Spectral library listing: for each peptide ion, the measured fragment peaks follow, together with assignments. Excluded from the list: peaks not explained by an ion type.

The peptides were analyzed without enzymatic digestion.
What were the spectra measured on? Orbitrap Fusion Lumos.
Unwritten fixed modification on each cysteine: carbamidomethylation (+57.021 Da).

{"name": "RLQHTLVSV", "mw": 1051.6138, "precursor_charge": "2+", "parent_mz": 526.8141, "mz_values": [110.07, 118.09, 187.11, 205.12, 215.14, 319.18, 398.25, 507.32, 535.31, 608.36, 618.35, 636.36, 721.45, 731.43, 749.44, 820.51, 830.50, 848.51, 917.53, 935.54], "intensity_values": [33, 28, 71, 197, 25, 77, 65, 23, 257, 105, 518, 1000, 365, 360, 937, 308, 54, 471, 251, 187], "label": ["imm. H", "y1", "y2-18", "y2", "int TL", "y6-18^2+", "b3", "a4", "b4", "a5", "b5-18", "b5", "a6", "b6-18", "b6", "a7", "b7-18", "b7", "b8-18", "b8"]}
Est. probability: 0.99

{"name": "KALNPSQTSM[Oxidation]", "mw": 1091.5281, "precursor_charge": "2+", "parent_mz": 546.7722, "mz_values": [166.05, 189.09, 200.14, 235.07, 253.08, 295.14, 313.15, 313.22, 354.13, 410.24, 414.20, 427.27, 611.35, 648.26, 666.27, 721.40, 722.38, 739.41, 780.32, 822.45, 823.44, 840.46, 909.48, 927.49], "intensity_values": [1000, 151, 75, 111, 699, 61, 89, 146, 226, 635, 94, 285, 162, 113, 664, 121, 83, 521, 110, 279, 145, 681, 339, 682], "label": ["y1", "y2-64", "b2", "y2-18", "y2", "int PSQ-18", "int PSQ", "b3", "y3", "b4-17", "int PSQT", "b4", "b6", "y6-18", "y6", "b7-18", "b7-17", "b7", "y7", "b8-18", "b8-17", "b8", "b9-18", "b9"]}
Est. probability: 0.99

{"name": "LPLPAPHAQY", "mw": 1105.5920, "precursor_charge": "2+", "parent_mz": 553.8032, "mz_values": [136.08, 183.15, 211.14, 235.12, 324.23, 403.21, 474.24, 518.23, 602.30, 615.29, 686.32, 726.43, 766.35, 783.38, 896.46, 925.52, 993.51, 1106.59], "intensity_values": [63, 259, 321, 58, 61, 47, 68, 28, 94, 284, 41, 33, 27, 1000, 247, 39, 167, 52], "label": ["imm. Y", "a2", "b2", "int PH", "b3", "int PAPH", "int PAPHA", "y4", "int PAPHAQ", "y5", "y6", "b7", "y7-17", "y7", "y8", "b9", "y9", "precursor"]}
Est. probability: 0.99

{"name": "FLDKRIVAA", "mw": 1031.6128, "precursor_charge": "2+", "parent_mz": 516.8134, "mz_values": [120.08, 161.09, 233.16, 261.16, 376.19, 529.34, 657.44, 660.38, 772.47, 872.53, 885.55, 943.57, 1032.62], "intensity_values": [312, 60, 327, 70, 29, 52, 308, 25, 795, 179, 342, 78, 1000], "label": ["imm. F", "y2", "a2", "b2", "b3", "y5", "y6", "b5", "y7", "b7", "y8", "b8", "precursor"]}
Est. probability: 0.99